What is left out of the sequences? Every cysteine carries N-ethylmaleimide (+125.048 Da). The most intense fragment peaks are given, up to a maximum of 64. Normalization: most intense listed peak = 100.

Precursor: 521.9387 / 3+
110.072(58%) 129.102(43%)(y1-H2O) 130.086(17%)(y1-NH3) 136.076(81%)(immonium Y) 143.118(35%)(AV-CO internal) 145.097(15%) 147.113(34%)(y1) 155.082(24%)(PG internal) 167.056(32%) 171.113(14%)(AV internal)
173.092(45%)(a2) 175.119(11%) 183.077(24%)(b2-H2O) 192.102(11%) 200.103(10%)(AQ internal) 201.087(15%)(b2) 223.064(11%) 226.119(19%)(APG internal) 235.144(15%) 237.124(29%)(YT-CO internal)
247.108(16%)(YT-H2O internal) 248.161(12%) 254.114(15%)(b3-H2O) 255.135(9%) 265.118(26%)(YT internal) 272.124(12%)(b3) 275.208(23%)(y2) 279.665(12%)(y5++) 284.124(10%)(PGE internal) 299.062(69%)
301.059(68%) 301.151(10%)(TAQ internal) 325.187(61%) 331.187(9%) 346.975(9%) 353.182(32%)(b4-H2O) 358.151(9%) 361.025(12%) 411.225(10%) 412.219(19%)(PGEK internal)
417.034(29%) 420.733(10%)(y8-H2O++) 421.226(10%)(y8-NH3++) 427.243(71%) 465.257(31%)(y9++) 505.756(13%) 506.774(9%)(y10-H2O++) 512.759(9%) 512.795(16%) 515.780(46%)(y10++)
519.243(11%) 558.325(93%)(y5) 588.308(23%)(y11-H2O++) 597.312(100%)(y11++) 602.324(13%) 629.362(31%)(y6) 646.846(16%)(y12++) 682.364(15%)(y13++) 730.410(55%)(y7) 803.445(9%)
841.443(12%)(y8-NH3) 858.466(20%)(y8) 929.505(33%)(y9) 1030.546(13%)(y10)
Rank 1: EAAVYTAQTAPGEKK (prob. 0.99)
Molecular formula: C68H110N18O24
Precursor mass error: +0.1 ppm
Explained intensity: 65%
Bond coverage: 11 of 14
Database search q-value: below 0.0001

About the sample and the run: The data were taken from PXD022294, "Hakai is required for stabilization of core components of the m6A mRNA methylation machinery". Source species: Drosophila melanogaster. Digestion protease: trypsin. Precursors were fragmented using HCD; instrument: Q Exactive Plus.